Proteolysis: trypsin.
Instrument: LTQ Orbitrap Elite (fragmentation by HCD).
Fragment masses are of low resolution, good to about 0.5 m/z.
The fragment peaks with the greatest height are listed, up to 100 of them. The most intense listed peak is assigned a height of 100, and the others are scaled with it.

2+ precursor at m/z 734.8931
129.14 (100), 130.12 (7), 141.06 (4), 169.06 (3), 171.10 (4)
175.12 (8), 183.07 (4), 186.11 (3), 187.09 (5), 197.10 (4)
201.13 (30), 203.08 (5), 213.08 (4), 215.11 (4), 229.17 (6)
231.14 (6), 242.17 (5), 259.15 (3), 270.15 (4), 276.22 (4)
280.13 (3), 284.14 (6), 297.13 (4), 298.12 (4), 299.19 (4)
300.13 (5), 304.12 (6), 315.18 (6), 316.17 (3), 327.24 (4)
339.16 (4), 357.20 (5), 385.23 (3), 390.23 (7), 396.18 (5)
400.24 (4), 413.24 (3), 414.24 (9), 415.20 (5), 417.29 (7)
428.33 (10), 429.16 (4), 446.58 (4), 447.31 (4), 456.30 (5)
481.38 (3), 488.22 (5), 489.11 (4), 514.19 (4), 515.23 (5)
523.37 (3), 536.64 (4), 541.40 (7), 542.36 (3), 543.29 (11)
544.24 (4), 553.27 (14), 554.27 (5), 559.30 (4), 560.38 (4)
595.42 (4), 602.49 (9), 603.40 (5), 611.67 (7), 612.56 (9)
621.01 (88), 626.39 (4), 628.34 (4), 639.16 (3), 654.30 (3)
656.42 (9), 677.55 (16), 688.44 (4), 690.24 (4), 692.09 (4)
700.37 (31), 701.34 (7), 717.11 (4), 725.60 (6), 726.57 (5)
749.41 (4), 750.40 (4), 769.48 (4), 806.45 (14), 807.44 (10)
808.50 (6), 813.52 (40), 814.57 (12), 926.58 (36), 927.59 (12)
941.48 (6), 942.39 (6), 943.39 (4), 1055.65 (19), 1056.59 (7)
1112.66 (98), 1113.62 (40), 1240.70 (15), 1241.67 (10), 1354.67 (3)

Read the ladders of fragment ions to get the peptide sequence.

For the precursor at m/z 734.8931 in charge state 2+, the neutral mass is 1467.772 Da.

Start at 19.018 (water plus a proton) and follow the y series from the C-terminus:
y1 175.12: +156.10 = R
y2 276.22: +101.10 = T
y3 390.23: +114.01 = N
y4 553.27: +163.04 = Y
y5 700.37: +147.10 = F
y6 813.52: +113.15 = L/I
y7 926.58: +113.06 = L/I
y8 1055.65: +129.07 = E
y9 1112.66: +57.01 = G
y10 1240.70: +128.04 = K/Q
From the last y ion up to MH+: 228.08 = a gap that could be D + L/I, or E + V, or M + P, or N + N

b ladder, read from the N-terminal end, beginning with a proton (1.007):
b2 229.17: +228.16 = a gap that could be D + L/I, or E + V, or M + P, or N + N
b3 357.20: +128.03 = K/Q
b4 414.24: +57.04 = G
b5 543.29: +129.05 = E
b6 656.42: +113.13 = L/I
b7 769.48: +113.06 = L/I

Result: [228.16 Da](K/Q)GELLFYNTR, incomplete where a mass is shown. Each L may be isoleucine.

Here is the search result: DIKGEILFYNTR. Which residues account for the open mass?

228.16: DI, 228.111 by calculation
The whole peptide comes to 1467.772 Da, against 1467.772 measured.

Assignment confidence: 0.99
Peaks accounted for:
175.12 y1
276.22 y2
390.23 y3
553.27 y4
700.37 y5
813.52 y6
926.58 y7
1055.65 y8
1112.66 y9
1240.70 y10
621.01 y10^2
677.55 y11^2
229.17 b2
357.20 b3
414.24 b4
543.29 b5
656.42 b6
769.48 b7
259.15 y2-17
339.16 b3-18
396.18 b4-18
201.13 a2
515.23 a5
544.24 b5 M+1
554.27 y4 M+1
701.34 y5 M+1
814.57 y6 M+1
927.59 y7 M+1
1056.59 y8 M+1
1113.62 y9 M+1
1241.67 y10 M+1